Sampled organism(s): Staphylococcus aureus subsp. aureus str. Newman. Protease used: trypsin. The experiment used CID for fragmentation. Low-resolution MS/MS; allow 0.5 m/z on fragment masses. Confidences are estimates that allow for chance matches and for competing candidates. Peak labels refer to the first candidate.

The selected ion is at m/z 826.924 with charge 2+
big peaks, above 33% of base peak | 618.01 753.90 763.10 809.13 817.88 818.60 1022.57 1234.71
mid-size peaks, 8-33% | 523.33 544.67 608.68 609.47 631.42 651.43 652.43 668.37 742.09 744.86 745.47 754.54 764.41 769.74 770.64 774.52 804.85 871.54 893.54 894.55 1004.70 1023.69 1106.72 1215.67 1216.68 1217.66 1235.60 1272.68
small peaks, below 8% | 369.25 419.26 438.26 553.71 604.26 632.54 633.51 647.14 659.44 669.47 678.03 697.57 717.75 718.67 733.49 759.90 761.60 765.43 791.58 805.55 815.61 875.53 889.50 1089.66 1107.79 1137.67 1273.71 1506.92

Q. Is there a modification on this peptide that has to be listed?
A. Negative.

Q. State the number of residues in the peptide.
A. The peptide is 15 residues long.

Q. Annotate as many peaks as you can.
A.
  438.26 y4
  651.43 y6 +GR
  764.41 y7 +I
  893.54 y8 +E
  1022.57 y9 +E
  1137.67 y10 +D
  1234.71 y11 +P
  618.01 y11^2
  668.37 y12^2 +T
  742.09 y13^2 +F
  770.64 y14^2 +G
  419.26 b4
  631.42 b6 +PD
  889.50 b8 +EE
  1215.67 b11 +IGR
  1272.68 b12 +G
  1506.92 b14 +PH
  753.90 b14^2
  875.53 y8-H2O
  659.44 y12-H2O^2
  817.88 precursor-H2O^2
  652.43 y6 iso1
  765.43 y7 iso1
  894.55 y8 iso1
  1023.69 y9 iso1
  1235.60 y11 iso1
  1273.71 b12 iso1

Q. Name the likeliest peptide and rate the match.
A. IGFTPDEEIGRGPHK (confident, 99%)